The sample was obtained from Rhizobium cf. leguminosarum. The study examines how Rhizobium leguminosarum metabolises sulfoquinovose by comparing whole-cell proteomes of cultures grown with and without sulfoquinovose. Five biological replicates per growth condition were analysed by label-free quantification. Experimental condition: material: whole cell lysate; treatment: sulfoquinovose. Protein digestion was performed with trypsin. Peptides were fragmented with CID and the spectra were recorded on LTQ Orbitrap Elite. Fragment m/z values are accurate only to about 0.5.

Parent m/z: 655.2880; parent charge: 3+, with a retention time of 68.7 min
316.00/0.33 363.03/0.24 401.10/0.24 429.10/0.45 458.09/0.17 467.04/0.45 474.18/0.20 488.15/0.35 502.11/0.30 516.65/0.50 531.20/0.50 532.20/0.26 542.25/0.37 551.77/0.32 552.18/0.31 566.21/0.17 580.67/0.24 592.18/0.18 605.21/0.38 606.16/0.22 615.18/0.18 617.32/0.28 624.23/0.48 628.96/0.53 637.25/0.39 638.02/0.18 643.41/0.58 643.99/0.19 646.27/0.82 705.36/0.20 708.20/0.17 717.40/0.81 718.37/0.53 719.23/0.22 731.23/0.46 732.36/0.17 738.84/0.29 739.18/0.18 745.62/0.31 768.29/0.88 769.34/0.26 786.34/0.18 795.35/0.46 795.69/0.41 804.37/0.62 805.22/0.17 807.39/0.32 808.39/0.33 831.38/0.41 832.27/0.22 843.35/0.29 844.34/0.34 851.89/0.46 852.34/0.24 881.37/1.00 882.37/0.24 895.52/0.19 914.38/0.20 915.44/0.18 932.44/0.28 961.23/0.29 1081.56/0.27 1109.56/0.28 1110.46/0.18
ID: DHFMDADEAQSWGVIDK, 0.99
Modifications: none | Precursor error: +0.2 ppm | Share of listed intensity explained: 27% | Bonds covered: 8 of 16 | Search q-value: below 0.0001 | Order not fixed by the main ion series: D1-M4, A6-E8, S11-G13, D16-K17
Fragment assignments: 467.04 -> y8²⁺; 474.18 -> y4; 516.65 -> b9²⁺; 531.20 -> b4; 580.67 -> b10²⁺; 624.23 -> b11²⁺ or y11²⁺; 646.27 -> b5; 745.62 -> b13²⁺; 786.34 -> b14-H2O²⁺ or y7-H2O; 795.35 -> b14²⁺; 804.37 -> y7; 805.22 -> y7 isotope; 851.89 -> b15²⁺; 932.44 -> y8; 961.23 -> b8